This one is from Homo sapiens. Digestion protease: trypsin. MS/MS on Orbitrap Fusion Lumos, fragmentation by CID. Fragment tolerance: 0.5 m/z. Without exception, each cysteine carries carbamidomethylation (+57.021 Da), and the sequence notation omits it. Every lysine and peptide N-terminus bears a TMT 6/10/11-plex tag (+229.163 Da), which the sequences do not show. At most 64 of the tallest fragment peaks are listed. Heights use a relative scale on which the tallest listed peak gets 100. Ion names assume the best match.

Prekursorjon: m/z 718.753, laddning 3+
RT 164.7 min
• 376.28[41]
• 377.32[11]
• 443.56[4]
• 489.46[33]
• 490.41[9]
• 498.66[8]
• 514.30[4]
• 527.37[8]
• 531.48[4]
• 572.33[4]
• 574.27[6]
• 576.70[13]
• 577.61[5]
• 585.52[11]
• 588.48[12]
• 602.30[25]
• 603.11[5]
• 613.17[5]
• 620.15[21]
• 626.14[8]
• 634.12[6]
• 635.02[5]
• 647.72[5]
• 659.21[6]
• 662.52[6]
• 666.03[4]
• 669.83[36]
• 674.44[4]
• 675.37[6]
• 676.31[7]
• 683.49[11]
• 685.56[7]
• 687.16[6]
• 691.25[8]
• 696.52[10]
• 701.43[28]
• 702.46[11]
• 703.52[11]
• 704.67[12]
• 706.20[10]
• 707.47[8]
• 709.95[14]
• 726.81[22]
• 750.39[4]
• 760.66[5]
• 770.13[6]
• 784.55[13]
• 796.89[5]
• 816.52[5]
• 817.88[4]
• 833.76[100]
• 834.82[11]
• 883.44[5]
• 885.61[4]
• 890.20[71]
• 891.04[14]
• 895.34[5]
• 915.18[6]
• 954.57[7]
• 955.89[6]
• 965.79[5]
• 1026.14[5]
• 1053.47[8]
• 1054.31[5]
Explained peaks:
mz,ion
376.28,y1 +K
489.46,y2 +L
588.48,y3 +V
954.57,b6
576.70,b8²⁺ +VV
669.83,b10²⁺ +DA
726.81,b11²⁺ +I
833.76,b13²⁺ +DV
890.20,b14²⁺ +L
685.56,y4-H2O
377.32,y1 13C
490.41,y2 13C
Peptide: EFFSTIVVDAIDVLK
Match probability: 0.99
Calculated monoisotopic mass: 2153.2390 Da | Explained intensity: 47% | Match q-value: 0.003 | Taxon: Homo sapiens